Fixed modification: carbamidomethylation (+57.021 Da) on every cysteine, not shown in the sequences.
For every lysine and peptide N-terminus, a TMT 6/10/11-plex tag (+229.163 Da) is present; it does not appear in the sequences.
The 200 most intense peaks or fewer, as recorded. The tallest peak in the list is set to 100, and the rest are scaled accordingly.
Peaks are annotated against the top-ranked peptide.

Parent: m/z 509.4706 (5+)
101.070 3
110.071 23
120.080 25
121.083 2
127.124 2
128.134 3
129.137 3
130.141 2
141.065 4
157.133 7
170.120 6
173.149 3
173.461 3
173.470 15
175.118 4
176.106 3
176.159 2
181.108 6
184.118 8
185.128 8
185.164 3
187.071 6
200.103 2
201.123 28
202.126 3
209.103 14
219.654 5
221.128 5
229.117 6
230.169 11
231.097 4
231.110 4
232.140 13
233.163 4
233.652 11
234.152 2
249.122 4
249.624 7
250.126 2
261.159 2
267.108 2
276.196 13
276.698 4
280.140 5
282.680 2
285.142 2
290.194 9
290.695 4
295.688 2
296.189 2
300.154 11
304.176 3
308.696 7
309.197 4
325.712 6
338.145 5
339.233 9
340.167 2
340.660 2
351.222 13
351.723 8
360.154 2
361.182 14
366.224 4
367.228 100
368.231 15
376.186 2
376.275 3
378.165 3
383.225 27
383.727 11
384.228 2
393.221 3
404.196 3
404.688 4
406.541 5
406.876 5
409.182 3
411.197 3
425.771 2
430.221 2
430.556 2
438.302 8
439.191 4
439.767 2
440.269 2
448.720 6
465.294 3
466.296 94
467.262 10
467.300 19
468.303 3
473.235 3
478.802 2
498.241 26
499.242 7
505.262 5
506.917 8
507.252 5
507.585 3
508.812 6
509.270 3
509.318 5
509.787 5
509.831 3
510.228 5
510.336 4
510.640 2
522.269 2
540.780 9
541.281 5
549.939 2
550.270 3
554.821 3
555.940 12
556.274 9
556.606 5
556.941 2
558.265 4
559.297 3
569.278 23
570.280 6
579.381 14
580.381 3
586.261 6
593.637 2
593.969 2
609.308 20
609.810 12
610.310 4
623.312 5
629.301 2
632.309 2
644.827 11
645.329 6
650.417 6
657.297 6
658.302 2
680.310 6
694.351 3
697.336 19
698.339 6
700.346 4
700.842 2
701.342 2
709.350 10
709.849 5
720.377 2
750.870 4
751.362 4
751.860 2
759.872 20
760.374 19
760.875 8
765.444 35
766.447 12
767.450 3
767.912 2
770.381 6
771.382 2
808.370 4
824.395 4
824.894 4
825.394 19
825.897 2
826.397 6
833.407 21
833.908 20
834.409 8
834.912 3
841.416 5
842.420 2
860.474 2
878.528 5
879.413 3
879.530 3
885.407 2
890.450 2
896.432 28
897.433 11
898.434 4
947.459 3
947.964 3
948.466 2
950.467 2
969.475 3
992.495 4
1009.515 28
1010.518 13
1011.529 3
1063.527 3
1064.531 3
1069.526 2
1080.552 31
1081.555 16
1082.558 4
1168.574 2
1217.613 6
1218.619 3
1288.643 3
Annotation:
y1 +R 175.12
y2 +G 232.14
y3 +E 361.18
y4 +H 498.24
y4²⁺ 249.62
y5 +A 569.28
y5²⁺ 285.14
y6 +Q 697.34
y7 +Q 825.39
y8 +A 896.43
y8²⁺ 448.72
y9 +L 1009.52
y9²⁺ 505.26
y10 +A 1080.55
y10²⁺ 540.78
y11 +H 1217.61
y11²⁺ 609.31
y11³⁺ 406.54
y12 +A 1288.64
y12²⁺ 644.83
y12³⁺ 430.22
y13²⁺ +E 709.35
y13³⁺ 473.24
y14²⁺ +T 759.87
y14³⁺ 506.92
y15²⁺ +F 833.41
y15³⁺ 555.94
y16³⁺ +I 593.64
y17²⁺ +D 947.46
b1 +H 367.23
b1²⁺ 184.12
b2 +V 466.30
b2²⁺ 233.65
b3 +L 579.38
b3²⁺ 290.19
b4 +A 650.42
b4²⁺ 325.71
b5 +D 765.44
b5²⁺ 383.23
b6 +I 878.53
b6²⁺ 439.77
b12²⁺ 767.91
y6-NH3 680.31
y6-H2O²⁺ 340.17
y6-NH3²⁺ 340.66
y7-NH3 808.37
y7-H2O²⁺ 404.20
y7-NH3²⁺ 404.69
y9-NH3 992.50
y10-NH3 1063.53
y13-H2O²⁺ 700.35
y14-H2O²⁺ 750.87
y15-H2O²⁺ 824.40
b8-H2O²⁺ 554.82
a1 339.23
a2 438.30
int. LA-CO 157.13
int. AH-CO 181.11
int. LA 185.13
int. AD 187.07
int. AQ 200.10
int. DI-CO 201.12
int. AH 209.10
int. FT-CO 221.13
int. DI 229.12
int. TE 231.10
int. FT-H2O 231.11
int. IF-CO 233.16
int. FT 249.12
int. IF 261.16
int. HE 267.11
int. AHA 280.14
int. LAD 300.15
int. EAH 338.15
int. FTE-H2O 360.15
int. DIF 376.19
int. FTE 378.17
int. AHAL 393.22
int. EAHA 409.18
int. TEAH 439.19
imm(Q) 101.07
imm(H) 110.07
imm(F) 120.08
cleaved tag 230.17
tag reporter 127.12
tag reporter 128.13
tag reporter 129.14
tag reporter 130.14
imm(F)+i 121.08
int. DI-CO+i 202.13
b2²⁺+i 234.15
y4²⁺+i 250.13
b3²⁺+i 290.70
b1+i 368.23
b5²⁺+i 383.73
b5²⁺+2i 384.23
y11³⁺+i 406.88
y12³⁺+i 430.56
b6²⁺+i 440.27
b2+i 467.30
b2+2i 468.30
y4+i 499.24
y14³⁺+i 507.25
y14³⁺+2i 507.59
y10²⁺+i 541.28
y15³⁺+i 556.27
y15³⁺+2i 556.61
y15³⁺+3i 556.94
y5+i 570.28
b3+i 580.38
y16³⁺+i 593.97
y11²⁺+i 609.81
y11²⁺+2i 610.31
y12²⁺+i 645.33
y6+i 698.34
y13-H2O²⁺+i 700.84
y13-H2O²⁺+2i 701.34
y13²⁺+i 709.85
y14²⁺+i 760.37
y14²⁺+2i 760.88
b5+i 766.45
b5+2i 767.45
y15-H2O²⁺+i 824.89
y7+i 826.40
y15²⁺+i 833.91
y15²⁺+2i 834.41
y15²⁺+3i 834.91
b6+i 879.53
y8+i 897.43
y8+2i 898.43
y17²⁺+i 947.96
y17²⁺+2i 948.47
y9+i 1010.52
y9+2i 1011.53
y10-NH3+i 1064.53
y10+i 1081.56
y10+2i 1082.56
y11+i 1218.62
Candidate peptides:
  HVLADIFTEAHALAQQAHEGR 0.99
Mods: only the fixed ones | Molecular formula: C109[13C]4H176N33[15N]O33 | Monoisotopic mass: 2542.3244 Da | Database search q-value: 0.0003 | Precursor neutral mass: 2542.317 Da | Stretches of unproven order: none

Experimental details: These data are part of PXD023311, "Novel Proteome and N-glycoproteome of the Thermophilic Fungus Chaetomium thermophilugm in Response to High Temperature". The sample is from Thermochaetoides thermophila. Conditions of this sample: strain: CGMCC 3.17990; material: mycelium; medium: CCM medium; time: 3 days growth; temperature: 30, 50 and 55 °C mixed in one TMT set; fraction: 11. Proteolytic enzyme: trypsin. Instrument used: Q Exactive Plus. Fragmentation used: HCD.